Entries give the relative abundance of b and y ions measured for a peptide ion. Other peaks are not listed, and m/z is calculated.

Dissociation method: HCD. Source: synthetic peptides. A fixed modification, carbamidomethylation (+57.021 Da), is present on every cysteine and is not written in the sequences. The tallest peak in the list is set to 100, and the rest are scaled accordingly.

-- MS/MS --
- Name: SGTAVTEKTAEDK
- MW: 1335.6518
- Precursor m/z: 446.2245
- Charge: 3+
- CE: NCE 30
|m/z|RA|assignment|
|-----|-----|-----|
|145.061|56.0|b2|
|147.113|39.0|y1|
|246.108|20.0|b3|
|262.140|77.0|y2|
|317.146|5.0|b4|
|346.185|18.0|y6^2|
|391.182|16.0|y3|
|410.706|6.0|y7^2|
|461.230|93.0|y8^2|
|462.219|46.0|y4|
|510.764|100.0|y9^2|
|546.283|95.0|y10^2|
|563.267|68.0|y5|
|596.806|57.0|y11^2|
|625.317|48.0|y12^2|
|691.362|45.0|y6|
|820.405|41.0|y7|
|921.452|98.0|y8|
|1020.521|21.0|y9|
|1091.558|5.0|y10|

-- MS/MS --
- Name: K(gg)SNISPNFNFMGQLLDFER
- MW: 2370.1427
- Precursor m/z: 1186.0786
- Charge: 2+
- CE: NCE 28
|m/z|RA|assignment|
|-----|-----|-----|
|175.119|20.0|y1|
|304.162|13.0|y2|
|330.177|10.0|b2|
|444.220|24.0|b3|
|451.230|40.0|y3|
|557.304|75.0|b4|
|566.257|34.0|y4|
|644.336|100.0|b5|
|679.341|23.0|y5|
|792.425|24.0|y6|
|855.432|14.0|b7|
|977.505|45.0|y8|
|1002.500|17.0|b8|
|1108.546|49.0|y9|
|1116.543|15.0|b9|
|1255.614|27.0|y10|
|1369.657|30.0|y11|
|1394.652|13.0|b11|
|1516.725|18.0|y12|
|1727.821|97.0|y14|
|1814.853|40.0|y15|

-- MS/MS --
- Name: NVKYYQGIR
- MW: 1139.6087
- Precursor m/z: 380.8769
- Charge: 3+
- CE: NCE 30
|m/z|RA|assignment|
|-----|-----|-----|
|175.119|39.0|y1|
|214.119|12.0|b2|
|288.203|11.0|y2|
|342.214|12.0|b3|
|345.224|100.0|y3|
|473.283|40.0|y4|
|505.277|20.0|b4|
|636.346|19.0|y5|
|668.340|5.0|b5|
|799.410|16.0|y6|

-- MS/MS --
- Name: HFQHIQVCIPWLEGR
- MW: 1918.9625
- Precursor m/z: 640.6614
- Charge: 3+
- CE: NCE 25
|m/z|RA|assignment|
|-----|-----|-----|
|232.140|4.0|y2|
|285.135|2.0|b2|
|361.183|2.0|y3|
|379.203|48.0|y6^2|
|396.201|32.0|b6^2|
|435.745|4.0|y7^2|
|445.735|20.0|b7^2|
|474.267|7.0|y4|
|525.751|71.0|b8^2|
|550.252|8.0|b4|
|565.295|1.0|y9^2|
|582.293|30.0|b9^2|
|630.819|2.0|b10^2|
|660.346|9.0|y5|
|663.336|8.0|b5|
|685.866|2.0|y11^2|
|723.859|2.0|b11^2|
|757.399|100.0|y6|
|791.395|5.0|b6|
|870.483|9.0|y7|
|890.463|4.0|b7|
|891.959|5.0|y14^2|
|1030.514|12.0|y8|
|1050.494|5.0|b8|
|1129.582|10.0|y9|
|1163.578|17.0|b9|
|1257.641|5.0|y10|

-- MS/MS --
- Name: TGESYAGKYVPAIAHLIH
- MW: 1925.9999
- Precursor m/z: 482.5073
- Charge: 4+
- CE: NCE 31
|m/z|RA|assignment|
|-----|-----|-----|
|156.077|79.0|y1|
|159.076|47.0|b2|
|235.147|11.0|y6^3|
|260.156|18.0|y4^2|
|269.161|20.0|y2|
|288.119|5.0|b3|
|291.176|4.0|y8^3|
|295.674|17.0|y5^2|
|352.216|13.0|y6^2|
|375.151|3.0|b4|
|382.245|16.0|y3|
|387.735|3.0|y7^2|
|436.261|100.0|y8^2|
|440.259|4.0|y12^3|
|463.938|6.0|y13^3|
|479.219|2.0|b9^2|
|485.795|5.0|y9^2|
|518.293|9.0|y14^3|
|519.304|41.0|y4|
|528.753|2.0|b10^2|
|547.303|27.0|y15^3|
|567.327|3.0|y10^2|
|577.280|2.0|b11^2|
|590.341|50.0|y5|
|609.325|22.0|y17^3|
|631.374|2.0|y11^2|
|659.885|8.0|y12^2|
|695.404|13.0|y13^2|
|703.425|20.0|y6|
|774.462|16.0|y7|
|776.935|4.0|y14^2|
|794.368|2.0|b8|
|820.451|7.0|y15^2|
|871.515|52.0|y8|
|957.431|8.0|b9|
|970.583|4.0|y9|
|1056.500|3.0|b10|
|1133.647|3.0|y10|
|1224.589|2.0|b12|

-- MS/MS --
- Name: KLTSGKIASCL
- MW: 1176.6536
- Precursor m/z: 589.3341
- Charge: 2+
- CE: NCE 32
|m/z|RA|assignment|
|-----|-----|-----|
|242.186|22.9|b2|
|292.133|28.6|y2|
|379.165|11.4|y3|
|487.287|27.1|b5|
|523.787|20.0|b10^2|
|615.382|12.9|b6|
|728.466|10.0|b7|
|748.402|17.1|y7|
|799.504|17.1|b8|
|835.434|22.9|y8|
|886.536|10.0|b9|
|936.482|100.0|y9|
|1049.566|32.8|y10|

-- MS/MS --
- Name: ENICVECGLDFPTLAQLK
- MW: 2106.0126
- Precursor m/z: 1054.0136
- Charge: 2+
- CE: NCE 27
|m/z|RA|assignment|
|-----|-----|-----|
|147.113|6.0|y1|
|244.093|46.0|b2|
|260.197|16.0|y2|
|357.177|27.0|b3|
|388.255|24.0|y3|
|459.293|42.0|y4|
|517.208|24.0|b4|
|572.377|11.0|y5|
|616.276|24.0|b5|
|673.424|5.0|y6|
|745.319|16.0|b6|
|770.477|100.0|y7|
|875.929|6.0|y15^2|
|905.349|7.0|b7|
|917.545|50.0|y8|
|932.471|4.0|y16^2|
|962.371|5.0|b8|
|1032.572|56.0|y9|
|1075.455|8.0|b9|
|1145.656|17.0|y10|
|1190.482|7.0|b10|
|1202.678|58.0|y11|
|1337.550|6.0|b11|
|1362.709|59.0|y12|
|1491.751|75.0|y13|
|1590.820|26.0|y14|
|1750.850|16.0|y15|

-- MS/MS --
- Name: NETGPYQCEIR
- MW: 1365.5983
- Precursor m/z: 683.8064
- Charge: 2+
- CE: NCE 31
|m/z|RA|assignment|
|-----|-----|-----|
|175.119|41.0|y1|
|244.093|66.0|b2|
|288.203|20.0|y2|
|345.140|17.0|b3|
|417.246|6.0|y3|
|483.229|59.0|y7^2|
|511.740|23.0|y8^2|
|562.264|16.0|y9^2|
|577.276|36.0|y4|
|705.335|29.0|y5|
|868.398|27.0|y6|
|965.451|74.0|y7|
|1022.472|100.0|y8|
|1123.520|71.0|y9|

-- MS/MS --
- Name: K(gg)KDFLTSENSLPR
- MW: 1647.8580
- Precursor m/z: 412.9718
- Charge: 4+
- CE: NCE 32
|m/z|RA|assignment|
|-----|-----|-----|
|136.589|4.0|y2^2|
|175.119|26.0|y1|
|272.172|100.0|y2|
|371.240|3.0|b2|
|373.713|2.0|b5^2|
|385.256|13.0|y3|
|424.237|2.0|b6^2|
|467.753|2.0|b7^2|
|472.288|22.0|y4|
|486.267|2.0|b3|
|532.275|2.0|b8^2|
|586.331|9.0|y5|
|589.296|1.0|b9^2|
|633.336|7.0|b4|
|715.373|1.0|y6|
|746.420|8.0|b5|
|847.467|4.0|b6|
|934.499|3.0|b7|
|1063.542|2.0|b8|

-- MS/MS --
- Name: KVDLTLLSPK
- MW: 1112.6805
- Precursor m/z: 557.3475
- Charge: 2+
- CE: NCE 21
|m/z|RA|assignment|
|-----|-----|-----|
|228.171|23.0|b2|
|244.166|33.0|y2|
|331.198|22.0|y3|
|343.198|20.0|b3|
|444.282|4.0|y4|
|456.282|8.0|b4|
|658.413|18.0|y6|
|670.413|4.0|b6|
|771.497|26.0|y7|
|783.497|20.0|b7|
|870.529|28.0|b8|
|886.524|96.0|y8|
|985.593|100.0|y9|

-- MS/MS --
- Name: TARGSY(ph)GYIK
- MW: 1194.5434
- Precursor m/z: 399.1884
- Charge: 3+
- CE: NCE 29
|m/z|RA|assignment|
|-----|-----|-----|
|147.113|65.0|y1|
|165.100|2.0|b3^2|
|173.092|4.0|b2|
|260.197|29.0|y2|
|329.193|4.0|b3|
|358.642|1.0|b6^2|
|386.215|3.0|b4|
|423.260|4.0|y3|
|473.247|13.0|b5|
|480.282|16.0|y4|
|512.237|28.0|y8^2|
|547.755|100.0|y9^2|
|716.276|2.0|b6|
|723.311|9.0|y5|
|773.298|17.0|b7|
|810.343|2.0|y6|
|867.365|9.0|y7|
|936.361|10.0|b8|

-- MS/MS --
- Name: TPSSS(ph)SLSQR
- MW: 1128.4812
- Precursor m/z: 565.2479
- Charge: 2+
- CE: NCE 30
|m/z|RA|assignment|
|-----|-----|-----|
|175.119|27.0|y1|
|199.108|100.0|b2|
|286.140|27.0|b3|
|303.178|37.0|y2|
|373.172|15.0|b4|
|514.724|77.0|y9^2|
|757.324|29.0|y6|
|844.356|33.0|y7|
|931.388|54.0|y8|
|1028.441|9.0|y9|

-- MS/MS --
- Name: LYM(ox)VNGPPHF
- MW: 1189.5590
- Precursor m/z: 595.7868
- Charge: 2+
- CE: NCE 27
|m/z|RA|assignment|
|-----|-----|-----|
|166.086|100.0|y1|
|277.155|32.4|b2|
|303.145|6.8|y2|
|400.198|8.1|y3|
|424.190|35.1|b3|
|457.713|14.9|y8^2|
|497.251|35.1|y4|
|513.247|13.5|b9^2|
|539.245|14.9|y9^2|
|554.272|29.7|y5|
|637.301|4.1|b5|
|668.315|40.6|y6|
|694.323|8.1|b6|
|767.383|56.7|y7|
|914.419|52.7|y8|
|1025.487|17.6|b9|
|1077.482|9.5|y9|

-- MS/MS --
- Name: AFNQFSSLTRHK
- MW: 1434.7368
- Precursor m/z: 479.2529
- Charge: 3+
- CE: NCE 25
|m/z|RA|assignment|
|-----|-----|-----|
|147.113|2.0|y1|
|219.113|12.0|b2|
|333.156|2.0|b3|
|414.738|4.0|y7^2|
|488.272|11.0|y8^2|
|541.320|2.0|y4|
|552.301|12.0|y9^2|
|609.323|100.0|y10^2|
|682.857|13.0|y11^2|
|741.437|2.0|y6|
|828.469|3.0|y7|
|975.537|4.0|y8|